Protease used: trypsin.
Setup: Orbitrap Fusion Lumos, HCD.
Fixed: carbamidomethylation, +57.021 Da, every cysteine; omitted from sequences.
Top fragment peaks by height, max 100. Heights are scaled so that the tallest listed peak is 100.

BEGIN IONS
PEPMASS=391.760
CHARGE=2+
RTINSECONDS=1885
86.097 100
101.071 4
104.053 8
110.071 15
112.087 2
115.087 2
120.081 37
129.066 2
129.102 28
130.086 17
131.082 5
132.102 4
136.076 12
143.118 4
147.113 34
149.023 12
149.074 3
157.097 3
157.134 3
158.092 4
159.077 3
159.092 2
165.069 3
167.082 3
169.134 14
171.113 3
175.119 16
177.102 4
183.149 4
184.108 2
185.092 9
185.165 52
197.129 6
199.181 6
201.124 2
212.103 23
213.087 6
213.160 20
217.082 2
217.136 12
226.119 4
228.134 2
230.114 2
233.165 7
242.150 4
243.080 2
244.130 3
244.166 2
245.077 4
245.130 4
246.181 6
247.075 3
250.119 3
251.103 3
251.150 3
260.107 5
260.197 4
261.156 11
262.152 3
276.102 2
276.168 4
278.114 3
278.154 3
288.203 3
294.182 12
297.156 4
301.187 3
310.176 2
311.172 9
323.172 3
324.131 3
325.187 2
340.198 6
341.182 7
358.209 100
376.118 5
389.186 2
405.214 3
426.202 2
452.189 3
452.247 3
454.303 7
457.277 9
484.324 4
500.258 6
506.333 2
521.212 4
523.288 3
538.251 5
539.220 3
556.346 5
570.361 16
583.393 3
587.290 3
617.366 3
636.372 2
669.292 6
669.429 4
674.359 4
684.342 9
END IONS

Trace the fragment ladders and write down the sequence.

Precursor record: m/z 391.760 | charge 2+ | neutral mass 781.505 Da.

y fragments, read from the C-terminus, starting with one water and one proton (19.018):
y1 147.113: +128.095 = K
y2 261.156: +114.043 = N
y3 358.209: +97.053 = P
y4 457.277: +99.068 = V
y5 570.361: +113.084 = L/I
y6 669.429: +99.068 = V
Last y -> MH+ (whole peptide): 113.08 = L/I

The peptide comes out as IVLVPNK, calculated mass 781.506 Da. These steps cannot tell L from I.

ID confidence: confident
Ions assigned: 86.097 = Imm-L/I, 358.209 = y3, 185.165 = a2, 147.113 = y1, 129.102 = y1-H2O, 212.103 = int(PN), 213.160 = b2, 130.086 = y1-NH3, 570.361 = y5, 169.134 = int(VP-CO), 261.156 = y2, 311.172 = int(VPN), 457.277 = y4, 341.182 = y3-NH3, 197.129 = int(VP), 340.198 = y3-H2O, 669.429 = y6, 244.130 = y2-NH3, 184.108 = int(PN-CO)